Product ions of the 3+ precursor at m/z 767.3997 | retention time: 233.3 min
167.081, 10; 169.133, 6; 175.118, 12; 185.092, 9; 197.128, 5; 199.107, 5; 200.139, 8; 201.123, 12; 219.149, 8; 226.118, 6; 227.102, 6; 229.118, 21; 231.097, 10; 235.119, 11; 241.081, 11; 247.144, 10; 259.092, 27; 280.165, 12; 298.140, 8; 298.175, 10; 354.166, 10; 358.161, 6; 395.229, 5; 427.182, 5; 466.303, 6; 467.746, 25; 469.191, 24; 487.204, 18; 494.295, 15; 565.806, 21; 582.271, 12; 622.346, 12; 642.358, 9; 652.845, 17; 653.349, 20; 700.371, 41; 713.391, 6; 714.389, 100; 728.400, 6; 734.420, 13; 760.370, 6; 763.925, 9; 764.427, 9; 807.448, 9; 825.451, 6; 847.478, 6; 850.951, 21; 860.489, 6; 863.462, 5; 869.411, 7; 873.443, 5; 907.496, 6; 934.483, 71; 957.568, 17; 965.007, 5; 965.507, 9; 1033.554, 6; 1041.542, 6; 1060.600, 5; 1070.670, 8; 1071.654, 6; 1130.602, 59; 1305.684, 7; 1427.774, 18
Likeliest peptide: EEIDLSSVPSLPVPHPAQTQR
Confidence: near certain
Molecular formula: C100H162N28O34 | Calculated mass: 2299.1808 Da | Error: -1.5 ppm | Matched intensity: 74% | Cleavages seen: 12 of 20 | Organism: Homo sapiens | Order taken from the database: P9-S10, P14-H15, P16-Q20
Fragment ions: 167.081 [PS-H2O internal], 169.133 [VP-CO internal], 175.118 [y1], 185.092 [PS internal], 197.128 [VP internal], 201.123 [LS internal], 229.118 [ID internal], 231.097 [a2], 235.119 [PH internal], 241.081 [b2-H2O], 259.092 [b2], 280.165 [PSL-H2O internal], 298.175 [PSL internal], 354.166 [b3-H2O], 358.161 [EID internal], 395.229 [PSLP internal], 467.746 [y8(2+)], 469.191 [b4-H2O], 487.204 [b4], 494.295 [PSLPV internal], 565.806 [y10(2+)], 582.271 [b5-H2O], 622.346 [y11(2+)], 700.371 [y6], 714.389 [y13(2+)], 763.925 [y14(2+)], 764.427 [y14(2+)+i], 850.951 [y16(2+)], 907.496 [y17(2+)], 934.483 [y8], 965.007 [y18(2+)], 965.507 [y18(2+)+i], 1033.554 [y9], 1130.602 [y10], 1427.774 [y13]

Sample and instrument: In terms of species, the sample is from Homo sapiens. The sample was digested using trypsin. Peptide fragmentation: HCD.